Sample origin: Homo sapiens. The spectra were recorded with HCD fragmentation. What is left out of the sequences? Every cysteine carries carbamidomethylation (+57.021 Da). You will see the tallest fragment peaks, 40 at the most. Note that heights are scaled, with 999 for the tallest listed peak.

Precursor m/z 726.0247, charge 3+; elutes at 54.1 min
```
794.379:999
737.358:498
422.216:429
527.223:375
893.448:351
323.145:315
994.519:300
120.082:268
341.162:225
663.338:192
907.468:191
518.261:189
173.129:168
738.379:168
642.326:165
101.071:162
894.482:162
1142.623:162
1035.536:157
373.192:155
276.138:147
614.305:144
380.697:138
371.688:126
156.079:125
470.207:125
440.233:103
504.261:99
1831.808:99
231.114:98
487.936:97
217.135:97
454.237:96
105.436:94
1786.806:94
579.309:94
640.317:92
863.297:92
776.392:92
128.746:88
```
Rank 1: GQHVPGSPFQFTVGPLGEGGAH (99%)
Modifications: none | Formula: C98H142N28O29 | Theoretical neutral mass: 2175.0498 Da | Explained intensity: 70% | Neutral mass: 2175.052 Da
Peak assignments:
```
794.379:999 <y_9>
737.358:498 <y_8>
422.216:429 <b_4>
527.223:375 <y_6>
893.448:351 <y_10>
323.145:315 <b_3>
994.519:300 <y_11>
120.082:268 <immonium F>
341.162:225 <y_4>
663.338:192 <b_7>
907.468:191 <none>
518.261:189 <b_10^2+>
173.129:168 <none>
738.379:168 <none>
642.326:165 <b_12^2+>
101.071:162 <immonium Q>
894.482:162 <none>
1142.623:162 <none>
1035.536:157 <none>
373.192:155 <internal-PFQ>
276.138:147 <internal-FQ>
614.305:144 <none>
380.697:138 <b_8^2+>
371.688:126 <b_8-H2O^2+>
156.079:125 <y_1>
470.207:125 <y_5>
440.233:103 <none>
504.261:99 <none>
1831.808:99 <none>
231.114:98 <none>
487.936:97 <none>
217.135:97 <none>
454.237:96 <b_9^2+>
105.436:94 <none>
1786.806:94 <none>
579.309:94 <none>
640.317:92 <y_7>
863.297:92 <none>
776.392:92 <none>
128.746:88 <none>
```